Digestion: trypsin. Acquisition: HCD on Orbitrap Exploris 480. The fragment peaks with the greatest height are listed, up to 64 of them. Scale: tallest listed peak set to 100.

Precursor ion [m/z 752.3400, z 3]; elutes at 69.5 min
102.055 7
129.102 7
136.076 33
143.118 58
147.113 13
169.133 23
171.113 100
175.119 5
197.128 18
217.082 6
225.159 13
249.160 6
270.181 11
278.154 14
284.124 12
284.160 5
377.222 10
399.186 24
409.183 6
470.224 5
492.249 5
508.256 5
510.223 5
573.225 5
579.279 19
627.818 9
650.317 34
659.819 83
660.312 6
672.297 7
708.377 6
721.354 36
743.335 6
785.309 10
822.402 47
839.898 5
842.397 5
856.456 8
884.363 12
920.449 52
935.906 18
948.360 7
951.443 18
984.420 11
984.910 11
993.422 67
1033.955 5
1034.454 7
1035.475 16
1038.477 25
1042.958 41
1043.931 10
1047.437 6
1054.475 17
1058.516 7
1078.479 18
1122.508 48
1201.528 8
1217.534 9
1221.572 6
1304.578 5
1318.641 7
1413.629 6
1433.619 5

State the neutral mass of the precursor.
From (m/z − 1.00728) × 3 we get 2253.998 Da.

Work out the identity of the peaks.
y_1 +K (147.113); y_2 +M (278.154); y_3 +V (377.222); y_4 +D (492.249); y_5 +S (579.279); y_6 +A (650.317); y_7 +A (721.354); y_8 +T (822.402); y_9 +E (951.443); y_10 +S (1038.477); y_11 +Y (1201.528); y_13 +PD (1413.629); y_17++ (935.906); y_18++ +N(deam) (993.422); y_19++ +V (1042.958); y_20++ +A (1078.479); b_2 +VA (171.113); b_3 +V (270.181); b_8 (842.397); b_9++ +P (470.224); b_10 +D (1054.475); b_11 +Y (1217.534); b_12 +S (1304.578); b_13 +E (1433.619); y_1-H2O (129.102); y_18-H2O++ (984.420); y_18-NH3++ (984.910); y_19-H2O++ (1033.955); y_19-NH3++ (1034.454); a_2 (143.118); int SE (217.082); E immonium (102.055); Y immonium (136.076)

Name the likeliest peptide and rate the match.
{"VAVN(deam)GERDPDYSETAASDVMK": "high, 99%"}

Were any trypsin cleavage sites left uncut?
1 altogether: after R7.